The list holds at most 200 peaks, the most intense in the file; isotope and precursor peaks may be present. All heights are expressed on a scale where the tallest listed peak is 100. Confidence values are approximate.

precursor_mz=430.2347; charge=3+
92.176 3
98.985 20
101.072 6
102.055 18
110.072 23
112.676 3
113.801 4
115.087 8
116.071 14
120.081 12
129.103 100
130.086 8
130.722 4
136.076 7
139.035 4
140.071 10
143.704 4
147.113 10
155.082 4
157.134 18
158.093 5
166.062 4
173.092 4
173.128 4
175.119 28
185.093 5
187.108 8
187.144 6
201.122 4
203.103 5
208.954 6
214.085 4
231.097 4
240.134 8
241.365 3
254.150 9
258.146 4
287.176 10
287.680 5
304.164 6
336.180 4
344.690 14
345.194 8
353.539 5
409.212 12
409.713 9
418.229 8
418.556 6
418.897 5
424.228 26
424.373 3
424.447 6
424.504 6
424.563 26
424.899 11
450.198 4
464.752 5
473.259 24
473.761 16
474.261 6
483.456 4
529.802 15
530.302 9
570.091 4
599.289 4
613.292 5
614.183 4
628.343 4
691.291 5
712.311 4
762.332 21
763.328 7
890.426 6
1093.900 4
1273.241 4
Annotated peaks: 175.12 = y1 +R | 304.16 = y2 +E | 287.18 = y4(2+) +RL | 344.69 = y5(2+) +D | 409.21 = y6(2+) +E | 473.26 = y7(2+) +K | 529.80 = y8(2+) +L | 353.54 = y8(3+) | 231.10 = b2 +ET | 158.09 = y1-17 | 336.18 = y5-17(2+) | 102.06 = a1 | 203.10 = a2 | 424.23 = parent-18(3+) | 287.68 = y4(2+) iso1 | 345.19 = y5(2+) iso1 | 409.71 = y6(2+) iso1 | 473.76 = y7(2+) iso1 | 474.26 = y7(2+) iso2 | 530.30 = y8(2+) iso1
Call: ETLKEDRLER
Match confidence: secure
Close rivals: nothing close
Mass error: +3.1 ppm; Explained intensity: 32%; Bond coverage: 7 of 9; Source protein: Uncharacterized protein PFB0145c-like (LOC103511844, A0A3Q0J3L7); Measured neutral mass: 1287.682 Da; Order not shown by the fragments: E1-T2, R7-L8

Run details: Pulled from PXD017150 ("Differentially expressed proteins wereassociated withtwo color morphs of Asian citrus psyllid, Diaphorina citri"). Species: Diaphorina citri. Protein cleavage by trypsin. The instrument was Q Exactive.